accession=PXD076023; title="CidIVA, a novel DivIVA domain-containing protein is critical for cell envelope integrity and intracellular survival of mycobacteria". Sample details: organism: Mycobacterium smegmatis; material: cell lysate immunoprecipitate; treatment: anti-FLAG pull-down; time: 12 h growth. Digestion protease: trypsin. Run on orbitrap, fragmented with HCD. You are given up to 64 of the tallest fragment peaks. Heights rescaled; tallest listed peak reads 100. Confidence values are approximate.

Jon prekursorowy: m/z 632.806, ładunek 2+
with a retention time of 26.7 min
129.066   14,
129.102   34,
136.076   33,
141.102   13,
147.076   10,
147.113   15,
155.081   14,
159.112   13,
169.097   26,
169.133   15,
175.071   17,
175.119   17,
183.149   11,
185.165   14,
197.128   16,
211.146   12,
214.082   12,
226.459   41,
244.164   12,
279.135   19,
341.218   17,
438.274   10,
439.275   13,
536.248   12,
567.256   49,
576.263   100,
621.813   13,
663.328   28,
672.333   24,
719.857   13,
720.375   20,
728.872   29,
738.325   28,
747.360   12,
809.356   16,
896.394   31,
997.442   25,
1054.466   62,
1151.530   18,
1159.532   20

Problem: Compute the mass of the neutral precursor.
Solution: 1263.597 Da, the result of (m/z minus 1.00728) times 2.

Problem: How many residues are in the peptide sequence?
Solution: The peptide is 12 residues long.

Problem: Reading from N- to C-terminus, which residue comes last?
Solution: R (arginine).

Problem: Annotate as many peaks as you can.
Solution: 175.12 is y1+ +R, 536.25 is y4+ +ETM, 738.33 is y6+ +MA, 809.36 is y7+ +A, 896.39 is y8+ +S, 997.44 is y9+ +T, 1054.47 is y10+ +G, 1151.53 is y11+ +P, 576.26 is y11++, 211.15 is b2+ +IP, 567.26 is y11-H2O++, 183.15 is a2+, 155.08 is PG internal

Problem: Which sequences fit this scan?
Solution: IPGTSAMAETMR
Estimated confidence: 99%

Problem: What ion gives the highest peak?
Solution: The peak at m/z 576.263 comes from y11++, that is, the last 11 residues (PGTSAMAETMR), charge 2+.

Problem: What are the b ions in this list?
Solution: b2.

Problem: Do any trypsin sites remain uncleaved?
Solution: Missed sites: 0.